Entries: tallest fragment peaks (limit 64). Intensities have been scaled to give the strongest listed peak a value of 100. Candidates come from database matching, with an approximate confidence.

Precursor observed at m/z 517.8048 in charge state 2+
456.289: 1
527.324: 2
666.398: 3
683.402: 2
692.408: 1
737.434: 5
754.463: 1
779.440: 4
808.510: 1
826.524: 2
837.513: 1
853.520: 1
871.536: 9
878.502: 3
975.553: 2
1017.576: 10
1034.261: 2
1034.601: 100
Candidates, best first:
- RVSLARAVY [90%]
Mods: none; Formula: C46H79N15O12; Precursor mass error: -7.9 ppm; Explained intensity: 80%; Backbone bonds with an ion: 7 of 8; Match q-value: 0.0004
Peak identities:
  456.289 b4
  527.324 b5
  666.398 b6-NH3
  692.408 y6
  737.434 b7-NH3
  754.463 b7
  779.440 y7
  853.520 b8
  878.502 y8
  1034.601 parent

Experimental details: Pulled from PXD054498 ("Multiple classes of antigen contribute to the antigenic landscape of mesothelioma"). The sample originates from Homo sapiens. The sample: material: pleural effusion cells; clinical group: epithelioid malignant pleural mesothelioma; extract: HLA class I peptides (W6/32 immunoprecipitation). Keep in mind that nobody digested this sample with a protease before measuring it. Instrument of acquisition: Bruker Daltonics timsTOF series.